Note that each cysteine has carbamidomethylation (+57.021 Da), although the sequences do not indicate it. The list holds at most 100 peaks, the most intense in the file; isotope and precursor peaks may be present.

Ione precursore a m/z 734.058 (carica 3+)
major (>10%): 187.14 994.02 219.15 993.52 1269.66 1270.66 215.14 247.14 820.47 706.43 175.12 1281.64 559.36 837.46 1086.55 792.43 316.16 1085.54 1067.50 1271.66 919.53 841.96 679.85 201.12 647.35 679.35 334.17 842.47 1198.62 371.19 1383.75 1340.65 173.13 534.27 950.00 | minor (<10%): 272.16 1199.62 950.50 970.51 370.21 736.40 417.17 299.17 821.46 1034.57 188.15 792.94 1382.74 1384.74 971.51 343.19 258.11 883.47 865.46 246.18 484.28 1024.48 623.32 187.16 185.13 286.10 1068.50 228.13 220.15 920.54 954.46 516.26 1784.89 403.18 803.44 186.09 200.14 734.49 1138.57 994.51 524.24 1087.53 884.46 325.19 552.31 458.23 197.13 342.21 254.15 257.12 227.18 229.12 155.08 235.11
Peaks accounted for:
- 175.12: y1 +R
- 559.36: y5
- 706.43: y6 +F
- 820.47: y7 +N
- 919.53: y8 +V
- 679.35: y12^2+
- 792.43: y14^2+ +LI
- 841.96: y15^2+ +V
- 950.00: y17^2+ +SE
- 993.52: y18^2+ +S
- 215.14: b2 +TL
- 1281.64: b12
- 803.44: y7-17
- 1340.65: y12-17
- 197.13: b2-18
- 371.19: b4-18
- 187.14: a2
- 155.08: int(PG)
- 173.13: int(LS-28)
- 201.12: int(LS)
- 227.18: int(LI)
- 229.12: int(EV)
- 254.15: int(GTI-18)
- 272.16: int(GTI)
- 188.15: a2 isotope
- 679.85: y12^2+ isotope
- 842.47: y15^2+ isotope
- 920.54: y8 isotope
- 950.50: y17^2+ isotope
- 994.02: y18^2+ isotope
Candidate peptides: {"TLSSEVLIPGFDVNFGTILR + a sodium ion in place of a proton (+21.982 Da) (site open)": "90%"}

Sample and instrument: Digestion was done with trypsin. MS/MS acquired on Q Exactive Plus.